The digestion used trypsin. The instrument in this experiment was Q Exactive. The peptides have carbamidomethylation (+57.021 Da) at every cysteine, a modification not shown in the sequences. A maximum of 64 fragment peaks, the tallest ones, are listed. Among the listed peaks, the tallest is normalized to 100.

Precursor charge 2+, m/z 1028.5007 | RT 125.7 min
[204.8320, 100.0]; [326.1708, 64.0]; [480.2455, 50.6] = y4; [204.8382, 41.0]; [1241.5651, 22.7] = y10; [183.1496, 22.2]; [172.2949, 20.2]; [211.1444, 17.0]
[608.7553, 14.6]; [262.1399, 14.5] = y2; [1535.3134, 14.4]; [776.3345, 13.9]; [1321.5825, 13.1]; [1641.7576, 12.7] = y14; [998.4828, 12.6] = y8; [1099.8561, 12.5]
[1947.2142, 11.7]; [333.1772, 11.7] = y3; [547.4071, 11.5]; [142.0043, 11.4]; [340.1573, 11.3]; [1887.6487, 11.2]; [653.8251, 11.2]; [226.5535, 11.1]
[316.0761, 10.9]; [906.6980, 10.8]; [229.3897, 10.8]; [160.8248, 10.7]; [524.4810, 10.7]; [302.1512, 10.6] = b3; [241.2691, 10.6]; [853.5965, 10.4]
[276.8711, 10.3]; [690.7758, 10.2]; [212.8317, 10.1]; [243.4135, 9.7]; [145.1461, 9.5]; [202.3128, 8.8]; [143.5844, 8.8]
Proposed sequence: GFPLDATIDQLEEFFADK
Confidence: highly likely, 90%
Modifications: none; Molecular formula: C95H138N20O31; Calculated monoisotopic mass: 2054.9837 Da; Precursor mass error: +1.5 ppm; Share of listed intensity explained: 20%; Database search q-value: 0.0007